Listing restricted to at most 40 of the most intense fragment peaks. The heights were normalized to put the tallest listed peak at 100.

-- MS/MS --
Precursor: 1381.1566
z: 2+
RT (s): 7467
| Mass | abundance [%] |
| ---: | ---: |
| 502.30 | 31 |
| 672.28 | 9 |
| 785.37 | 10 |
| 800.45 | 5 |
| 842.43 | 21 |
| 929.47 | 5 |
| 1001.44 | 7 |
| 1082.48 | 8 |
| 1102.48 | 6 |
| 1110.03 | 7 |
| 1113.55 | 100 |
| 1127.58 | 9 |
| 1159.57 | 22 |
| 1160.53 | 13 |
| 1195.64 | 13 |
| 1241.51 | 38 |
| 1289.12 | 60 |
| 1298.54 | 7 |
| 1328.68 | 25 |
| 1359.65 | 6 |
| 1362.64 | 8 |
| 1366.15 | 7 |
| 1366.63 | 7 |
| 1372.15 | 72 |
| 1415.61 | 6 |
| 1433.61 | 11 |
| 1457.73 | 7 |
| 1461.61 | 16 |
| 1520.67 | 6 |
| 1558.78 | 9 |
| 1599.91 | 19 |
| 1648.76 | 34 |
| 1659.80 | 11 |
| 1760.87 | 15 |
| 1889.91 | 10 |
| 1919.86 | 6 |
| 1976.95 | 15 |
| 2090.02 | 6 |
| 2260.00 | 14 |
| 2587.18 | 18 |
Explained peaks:
y10: 1113.55
p-18^2+: 1372.15
y24^2+: 1289.12
b16: 1648.76
y4: 502.30
y12: 1328.68
y21^2+: 1159.57
y7: 842.43
b25: 2587.18
y18: 1976.95
y16: 1760.87
b22: 2260.00
b14: 1433.61
y15: 1659.80
b8: 785.37
y17: 1889.91
b7: 672.28
y14: 1558.78
b10: 1001.44
y20^2+: 1110.03
y13: 1457.73
b11: 1102.48
b14-18: 1415.61
y19: 2090.02
b19: 1919.86
b15: 1520.67
y8: 929.47
Candidates, best first:
#1 SPGSDVELSETTTESKPSSPQDLVDR	0.99
PTMs: none | Molecular formula: C113H185N31O49 | Intensity explained: 78% | Bond coverage: 17 of 25 | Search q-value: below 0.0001 | Order taken from the database: S1-P2, G3-D5, P17-S18, P20-D22, L23-D25

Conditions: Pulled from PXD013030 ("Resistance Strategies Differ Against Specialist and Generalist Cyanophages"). Sample conditions: organism: Synechococcus; treatment: cyanophage infection. Protease for the digest: trypsin. Mass spectrometer Q Exactive, fragmentation HCD.